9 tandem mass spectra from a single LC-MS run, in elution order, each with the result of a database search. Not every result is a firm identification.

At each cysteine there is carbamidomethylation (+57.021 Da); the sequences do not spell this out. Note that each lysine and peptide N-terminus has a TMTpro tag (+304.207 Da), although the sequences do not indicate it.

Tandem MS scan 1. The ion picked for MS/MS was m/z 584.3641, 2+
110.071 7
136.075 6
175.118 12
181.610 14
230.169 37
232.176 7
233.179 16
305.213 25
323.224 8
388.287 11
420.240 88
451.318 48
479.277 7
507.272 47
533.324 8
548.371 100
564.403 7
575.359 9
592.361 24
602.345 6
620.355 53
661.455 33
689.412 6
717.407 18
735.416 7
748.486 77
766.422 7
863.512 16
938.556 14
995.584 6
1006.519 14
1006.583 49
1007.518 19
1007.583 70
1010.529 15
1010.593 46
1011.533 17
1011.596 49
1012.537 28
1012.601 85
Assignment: unknown
Neutral mass: 1166.714 Da

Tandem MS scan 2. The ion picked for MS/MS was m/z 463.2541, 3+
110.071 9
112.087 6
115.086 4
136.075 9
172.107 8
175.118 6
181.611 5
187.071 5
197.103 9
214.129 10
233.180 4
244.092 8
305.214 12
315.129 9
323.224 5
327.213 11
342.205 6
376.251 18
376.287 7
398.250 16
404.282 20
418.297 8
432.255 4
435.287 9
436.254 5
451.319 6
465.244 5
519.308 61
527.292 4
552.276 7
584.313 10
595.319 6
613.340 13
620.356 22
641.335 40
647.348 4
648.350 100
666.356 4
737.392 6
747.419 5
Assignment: no peptide assigned
Neutral mass: 1386.740 Da

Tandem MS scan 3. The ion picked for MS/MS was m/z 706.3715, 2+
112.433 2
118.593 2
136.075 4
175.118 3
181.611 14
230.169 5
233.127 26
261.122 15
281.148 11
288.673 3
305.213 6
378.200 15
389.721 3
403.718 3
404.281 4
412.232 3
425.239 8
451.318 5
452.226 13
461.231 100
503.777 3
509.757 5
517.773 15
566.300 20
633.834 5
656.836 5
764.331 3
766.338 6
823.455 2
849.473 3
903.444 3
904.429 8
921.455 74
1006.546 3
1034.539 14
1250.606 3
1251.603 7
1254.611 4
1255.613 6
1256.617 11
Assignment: RDTEDIPYV (confidence 70%) / anything else (confidence 30%)
Neutral mass: 1410.728 Da
Labelled peaks:
461.231  b5++
921.455  b5+
233.127  PY-CO internal
566.300  b7++
261.122  PY internal
517.773  b6++
378.200  y3+
1034.539  b6+
452.226  b5-H2O++
281.148  y2+
904.429  b5-NH3+
305.213  whole tag
136.075  imm(Y)
403.718  b4++
903.444  b5-H2O+
1006.546  a6+

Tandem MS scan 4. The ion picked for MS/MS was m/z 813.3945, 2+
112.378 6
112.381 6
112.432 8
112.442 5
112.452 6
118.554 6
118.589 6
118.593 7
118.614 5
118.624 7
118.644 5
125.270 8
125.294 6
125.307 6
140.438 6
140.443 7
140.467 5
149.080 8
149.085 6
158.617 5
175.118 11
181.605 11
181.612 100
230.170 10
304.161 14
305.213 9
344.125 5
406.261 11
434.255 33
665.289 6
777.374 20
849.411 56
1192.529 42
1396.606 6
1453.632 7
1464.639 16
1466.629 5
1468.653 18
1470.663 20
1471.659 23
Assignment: EPMDLATMEER (confidence 75%) / anything else (confidence 25%)
Neutral mass: 1624.774 Da
Labelled peaks:
849.411  y7+
1192.529  y10+
434.255  b1+
777.374  b4+
304.161  y2+
175.118  y1+
406.261  a1+
305.213  whole tag
665.289  y5+
344.125  PMD internal

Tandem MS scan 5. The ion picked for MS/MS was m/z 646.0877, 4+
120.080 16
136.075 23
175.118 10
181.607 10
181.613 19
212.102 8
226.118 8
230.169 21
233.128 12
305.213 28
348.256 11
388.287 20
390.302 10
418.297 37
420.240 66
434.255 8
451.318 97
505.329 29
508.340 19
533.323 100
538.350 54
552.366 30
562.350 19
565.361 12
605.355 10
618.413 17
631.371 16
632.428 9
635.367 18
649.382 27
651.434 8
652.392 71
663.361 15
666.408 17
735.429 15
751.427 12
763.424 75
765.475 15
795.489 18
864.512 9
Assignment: no reliable match
Neutral mass: 2580.322 Da

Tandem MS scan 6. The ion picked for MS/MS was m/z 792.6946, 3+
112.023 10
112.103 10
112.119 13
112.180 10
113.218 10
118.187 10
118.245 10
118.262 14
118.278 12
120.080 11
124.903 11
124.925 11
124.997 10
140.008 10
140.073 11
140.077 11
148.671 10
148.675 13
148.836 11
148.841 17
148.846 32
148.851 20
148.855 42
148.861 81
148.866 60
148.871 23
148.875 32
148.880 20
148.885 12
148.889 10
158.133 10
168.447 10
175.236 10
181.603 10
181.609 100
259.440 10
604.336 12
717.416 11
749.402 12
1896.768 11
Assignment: no reliable match
Neutral mass: 2375.062 Da

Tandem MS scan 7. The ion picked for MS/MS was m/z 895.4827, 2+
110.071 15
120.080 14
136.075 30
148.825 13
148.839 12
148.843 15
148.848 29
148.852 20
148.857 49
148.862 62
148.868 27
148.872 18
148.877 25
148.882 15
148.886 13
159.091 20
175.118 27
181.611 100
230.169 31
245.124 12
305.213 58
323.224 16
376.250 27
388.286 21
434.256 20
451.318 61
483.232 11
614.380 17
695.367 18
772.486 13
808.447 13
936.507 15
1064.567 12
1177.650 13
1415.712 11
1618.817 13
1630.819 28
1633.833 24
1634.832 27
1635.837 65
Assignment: no reliable match
Neutral mass: 1788.951 Da

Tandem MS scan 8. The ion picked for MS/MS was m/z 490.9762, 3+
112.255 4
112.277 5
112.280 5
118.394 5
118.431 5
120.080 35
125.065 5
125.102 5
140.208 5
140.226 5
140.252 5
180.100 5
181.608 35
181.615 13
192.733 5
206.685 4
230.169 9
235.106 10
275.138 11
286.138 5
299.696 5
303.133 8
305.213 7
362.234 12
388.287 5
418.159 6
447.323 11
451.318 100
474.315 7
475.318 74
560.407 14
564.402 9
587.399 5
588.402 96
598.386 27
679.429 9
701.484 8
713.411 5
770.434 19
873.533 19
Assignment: GLLLGDFK (confidence 98%)
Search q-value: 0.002
Species: Homo sapiens
Neutral mass: 1469.907 Da
Labelled peaks:
451.318  y1+
588.402  b3+
475.318  b2+
120.080  imm(F)
598.386  y2+
770.434  y4+
873.533  b6+
560.407  a3+
362.234  b1+
447.323  a2+
701.484  b4+
305.213  whole tag
286.138  LGD internal
713.411  y3+
299.696  y2++

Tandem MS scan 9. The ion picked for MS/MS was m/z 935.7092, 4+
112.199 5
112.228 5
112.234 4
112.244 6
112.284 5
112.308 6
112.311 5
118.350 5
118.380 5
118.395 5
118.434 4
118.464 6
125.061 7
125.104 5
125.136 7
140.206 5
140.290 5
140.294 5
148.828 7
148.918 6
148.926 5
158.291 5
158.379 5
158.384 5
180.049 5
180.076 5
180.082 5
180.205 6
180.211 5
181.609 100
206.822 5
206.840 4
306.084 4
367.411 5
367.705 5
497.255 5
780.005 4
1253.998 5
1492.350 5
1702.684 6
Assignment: no reliable match
Neutral mass: 3738.808 Da

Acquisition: This sample is of Homo sapiens origin. Recorded for this sample: material: Merkel cell carcinoma cells. Digestion of the proteins employed trypsin. Fragmentation was carried out by HCD, with Orbitrap Eclipse as the instrument.